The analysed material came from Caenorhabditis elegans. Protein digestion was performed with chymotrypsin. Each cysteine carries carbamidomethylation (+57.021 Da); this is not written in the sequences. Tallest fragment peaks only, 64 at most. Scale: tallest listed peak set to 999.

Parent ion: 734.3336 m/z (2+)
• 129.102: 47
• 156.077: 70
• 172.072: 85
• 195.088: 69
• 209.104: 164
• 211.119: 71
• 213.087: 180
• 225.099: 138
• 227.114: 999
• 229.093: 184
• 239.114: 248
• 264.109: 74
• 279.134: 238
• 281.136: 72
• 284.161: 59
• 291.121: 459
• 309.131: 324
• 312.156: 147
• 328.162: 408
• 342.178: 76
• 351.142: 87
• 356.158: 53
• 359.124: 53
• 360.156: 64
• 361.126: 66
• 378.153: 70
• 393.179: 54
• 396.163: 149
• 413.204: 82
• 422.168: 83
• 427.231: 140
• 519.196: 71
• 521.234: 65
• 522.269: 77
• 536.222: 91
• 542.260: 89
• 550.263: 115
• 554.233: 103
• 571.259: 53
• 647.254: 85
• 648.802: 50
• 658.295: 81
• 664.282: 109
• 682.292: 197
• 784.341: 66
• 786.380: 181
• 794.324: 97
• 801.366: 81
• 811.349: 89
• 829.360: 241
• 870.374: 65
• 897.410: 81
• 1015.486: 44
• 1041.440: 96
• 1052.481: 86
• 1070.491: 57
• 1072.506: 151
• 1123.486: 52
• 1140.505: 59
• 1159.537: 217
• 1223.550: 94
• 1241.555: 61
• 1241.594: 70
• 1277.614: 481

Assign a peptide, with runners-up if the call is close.
GNHSGTQFPDVTHA (very strong)

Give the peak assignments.
b2 at 172.072, y2-H2O at 209.104, int. TH-CO at 211.119, int. PD at 213.087, int. HS at 225.099, y2 at 227.114, int. TH at 239.114, a3 at 281.136, b3-H2O at 291.121, b3 at 309.131, int. PDV at 312.156, y3 at 328.162, int. FPD at 360.156, b4-H2O at 378.153, b4 at 396.163, int. PDVT at 413.204, y4 at 427.231, b6-H2O at 536.222, y5 at 542.260, int. PDVTH at 550.263, b6 at 554.233, y12++ at 648.802, b7-H2O at 664.282, b7 at 682.292, y7 at 786.380, a8 at 801.366, b8-H2O at 811.349, b8 at 829.360, y8-NH3 at 897.410, y9 at 1015.486, b10 at 1041.440, y10 at 1072.506, b11-NH3 at 1123.486, b11 at 1140.505, y11 at 1159.537, b12-H2O at 1223.550, b12 at 1241.555